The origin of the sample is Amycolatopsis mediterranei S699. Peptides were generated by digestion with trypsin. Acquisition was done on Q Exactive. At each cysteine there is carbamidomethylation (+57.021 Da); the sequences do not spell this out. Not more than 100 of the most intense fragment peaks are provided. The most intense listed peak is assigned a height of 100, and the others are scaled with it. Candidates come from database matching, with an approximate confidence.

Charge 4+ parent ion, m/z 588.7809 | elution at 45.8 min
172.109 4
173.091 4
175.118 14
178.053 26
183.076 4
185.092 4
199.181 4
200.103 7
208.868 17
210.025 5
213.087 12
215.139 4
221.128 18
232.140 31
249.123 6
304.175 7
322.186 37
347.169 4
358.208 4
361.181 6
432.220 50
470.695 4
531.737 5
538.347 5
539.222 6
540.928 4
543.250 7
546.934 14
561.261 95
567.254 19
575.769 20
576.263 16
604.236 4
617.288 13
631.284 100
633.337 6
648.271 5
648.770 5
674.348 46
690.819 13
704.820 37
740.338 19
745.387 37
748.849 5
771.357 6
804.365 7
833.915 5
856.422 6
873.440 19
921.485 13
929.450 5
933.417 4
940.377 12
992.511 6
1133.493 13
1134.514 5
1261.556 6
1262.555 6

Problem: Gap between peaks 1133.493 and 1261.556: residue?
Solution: gap=128.063; residue=glutamine (Q); residue mass=128.059

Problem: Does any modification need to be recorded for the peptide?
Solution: No, nothing to report.

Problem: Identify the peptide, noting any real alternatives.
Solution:
1. AIHPFDHDEAQFAQALEAEGR: 99%

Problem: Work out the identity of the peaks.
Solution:
- y1 +R, 175.118
- y2 +G, 232.140
- y3 +E, 361.181
- y4 +A, 432.220
- y5 +E, 561.261
- y6 +L, 674.348
- y7 +A, 745.387
- y8 +Q, 873.440
- b3 +AIH, 322.186
- b8, 933.417
- b9²⁺ +E, 531.737
- b10 +A, 1133.493
- b10²⁺, 567.254
- b11 +Q, 1261.556
- b11²⁺, 631.284
- b12²⁺ +F, 704.820
- b13²⁺ +A, 740.338
- b14²⁺ +Q, 804.365
- y5-H2O, 543.250
- y8-NH3, 856.422
- b3-H2O, 304.175
- int AQ-CO, 172.109
- int AQ, 200.103
- int AQF, 347.169
- b11 13C, 1262.555

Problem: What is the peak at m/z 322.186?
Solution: Ion b3 is the peak at m/z 322.186: the first 3 residues (AIH), charge 1+.

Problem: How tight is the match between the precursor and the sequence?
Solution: The calculated value is m/z 588.7805, and the resulting error is +0.6 ppm.

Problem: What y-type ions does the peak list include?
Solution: y1, y2, y3, y4, y5, y6, y7 and y8.